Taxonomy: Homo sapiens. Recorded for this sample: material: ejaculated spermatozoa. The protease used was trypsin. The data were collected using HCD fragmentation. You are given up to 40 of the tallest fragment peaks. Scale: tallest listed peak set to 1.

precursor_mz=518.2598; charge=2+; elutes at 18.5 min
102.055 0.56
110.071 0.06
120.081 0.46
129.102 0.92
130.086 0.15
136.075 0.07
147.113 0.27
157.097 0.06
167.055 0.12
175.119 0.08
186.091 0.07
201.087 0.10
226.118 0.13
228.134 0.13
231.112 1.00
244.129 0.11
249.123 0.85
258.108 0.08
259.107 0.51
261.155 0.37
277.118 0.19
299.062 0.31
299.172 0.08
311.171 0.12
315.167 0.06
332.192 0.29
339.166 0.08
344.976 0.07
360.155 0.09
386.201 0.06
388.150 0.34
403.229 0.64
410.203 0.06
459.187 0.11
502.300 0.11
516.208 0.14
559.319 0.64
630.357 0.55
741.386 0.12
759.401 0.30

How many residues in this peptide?
A total of 10 residues.

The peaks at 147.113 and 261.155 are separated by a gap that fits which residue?
Difference 114.042, in line with asparagine (N) (residue mass 114.043).

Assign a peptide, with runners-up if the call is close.
EFEAGVAANK (0.99)

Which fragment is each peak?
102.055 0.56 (a1)
110.071 0.06 (?)
120.081 0.46 (imm F)
129.102 0.92 (y1-H2O)
130.086 0.15 (y1-NH3)
136.075 0.07 (?)
147.113 0.27 (y1)
157.097 0.06 (GV internal)
167.055 0.12 (?)
175.119 0.08 (?)
186.091 0.07 (?)
201.087 0.10 (EA internal)
226.118 0.13 (?)
228.134 0.13 (AGV internal)
231.112 1.00 (?)
244.129 0.11 (y2-NH3)
249.123 0.85 (a2)
258.108 0.08 (EAG internal)
259.107 0.51 (b2-H2O)
261.155 0.37 (y2)
277.118 0.19 (b2)
299.062 0.31 (?)
299.172 0.08 (AGVA internal)
311.171 0.12 (?)
315.167 0.06 (y3-NH3)
332.192 0.29 (y3)
339.166 0.08 (?)
344.976 0.07 (?)
360.155 0.09 (?)
386.201 0.06 (y4-NH3)
388.150 0.34 (b3-H2O)
403.229 0.64 (y4)
410.203 0.06 (?)
459.187 0.11 (b4-H2O)
502.300 0.11 (y5)
516.208 0.14 (b5-H2O)
559.319 0.64 (y6)
630.357 0.55 (y7)
741.386 0.12 (y8-H2O)
759.401 0.30 (y8)

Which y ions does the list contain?
y1, y2, y3, y4, y5, y6, y7 and y8.

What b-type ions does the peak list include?
b2.